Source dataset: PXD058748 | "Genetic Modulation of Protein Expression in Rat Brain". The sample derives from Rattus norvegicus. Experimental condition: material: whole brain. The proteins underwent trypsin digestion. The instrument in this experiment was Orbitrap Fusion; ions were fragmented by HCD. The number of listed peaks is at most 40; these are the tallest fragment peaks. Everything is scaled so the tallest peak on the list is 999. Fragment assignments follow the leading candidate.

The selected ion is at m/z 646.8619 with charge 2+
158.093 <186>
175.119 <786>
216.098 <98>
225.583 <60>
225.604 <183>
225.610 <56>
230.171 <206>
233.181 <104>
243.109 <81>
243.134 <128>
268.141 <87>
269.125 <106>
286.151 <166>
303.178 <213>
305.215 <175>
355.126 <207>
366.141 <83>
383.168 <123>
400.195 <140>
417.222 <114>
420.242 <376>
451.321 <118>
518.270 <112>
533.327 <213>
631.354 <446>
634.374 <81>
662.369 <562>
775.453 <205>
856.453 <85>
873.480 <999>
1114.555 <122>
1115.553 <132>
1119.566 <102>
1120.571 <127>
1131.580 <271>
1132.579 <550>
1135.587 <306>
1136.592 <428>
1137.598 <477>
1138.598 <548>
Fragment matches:
y1 +R	175.119
y2 +Q	303.178
y3 +N	417.222
y4 +T	518.270
y5 +L	631.354
y7 +LE	873.480
b1 +(+304.21)-D	420.242
b2 +L	533.327
b3 +E	662.369
b4 +L	775.453
y1-NH3	158.093
y2-NH3	286.151
y3-NH3	400.195
y7-NH3	856.453
a3	634.374
int TN	216.098
int NQ	243.109
int LE	243.134
cleaved tag	305.215
Shortlist:
1. (+304.21)-DLELTNQR, secure
PTMs: a TMTpro tag on the N-terminus
Precursor mass error: +2.8 ppm
Intensity explained: 54%
Backbone bonds with an ion: 7 of 7
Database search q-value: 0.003
From protein: Similar to paraneoplastic antigen (Predicted) (Cdr2l, A6HKM0)
Protein positions: 93-100
Neutral mass: 1291.709 Da